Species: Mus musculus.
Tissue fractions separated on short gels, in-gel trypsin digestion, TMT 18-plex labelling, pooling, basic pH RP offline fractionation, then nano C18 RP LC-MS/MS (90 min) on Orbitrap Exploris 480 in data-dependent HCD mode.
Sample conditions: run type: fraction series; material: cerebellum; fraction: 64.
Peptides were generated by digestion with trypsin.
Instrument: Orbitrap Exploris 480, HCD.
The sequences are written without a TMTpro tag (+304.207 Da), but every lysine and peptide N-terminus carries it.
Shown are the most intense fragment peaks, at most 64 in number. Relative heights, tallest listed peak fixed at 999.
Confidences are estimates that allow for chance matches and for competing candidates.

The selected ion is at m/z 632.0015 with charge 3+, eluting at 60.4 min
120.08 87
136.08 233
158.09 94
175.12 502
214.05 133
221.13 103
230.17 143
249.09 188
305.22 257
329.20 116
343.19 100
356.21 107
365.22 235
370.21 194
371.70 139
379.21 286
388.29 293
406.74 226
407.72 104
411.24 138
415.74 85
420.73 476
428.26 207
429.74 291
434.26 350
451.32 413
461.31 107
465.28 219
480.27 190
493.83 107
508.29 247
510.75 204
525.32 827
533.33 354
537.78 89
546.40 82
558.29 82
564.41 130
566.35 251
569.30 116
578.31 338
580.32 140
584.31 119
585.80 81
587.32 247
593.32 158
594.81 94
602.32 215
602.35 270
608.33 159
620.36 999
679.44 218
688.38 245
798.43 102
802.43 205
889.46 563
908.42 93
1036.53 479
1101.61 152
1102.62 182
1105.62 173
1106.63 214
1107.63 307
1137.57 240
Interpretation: EVSHTFSNYPPGVR
Estimated probability: 0.99
PTMs: only the fixed ones
Molecular formula: C79[13C]7H129N21[15N]2O25
Theoretical neutral mass: 1892.9706 Da
Error: +6.4 ppm
Share of listed intensity explained: 53%
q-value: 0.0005
From protein: F-box only protein 44 (Fbxo44, Q8BK26)
Species: Mus musculus
Labelled peaks: {"Imm-F": 120.08, "Imm-Y": 136.08, "y1-17": 158.09, "y1": 175.12, "whole tag": 305.22, "b4-18^2": 370.21, "b4^2": 379.21, "y4-17": 411.24, "b5-18^2": 420.73, "y4": 428.26, "b5^2": 429.74, "b1": 434.26, "y5-17": 508.29, "y5": 525.32, "b2": 533.33, "b7-18^2": 537.78, "b8-18^2": 594.81, "b3-18": 602.35, "b3": 620.36, "y6": 688.38, "y7": 802.43, "y8": 889.46, "y9": 1036.53, "y10": 1137.57}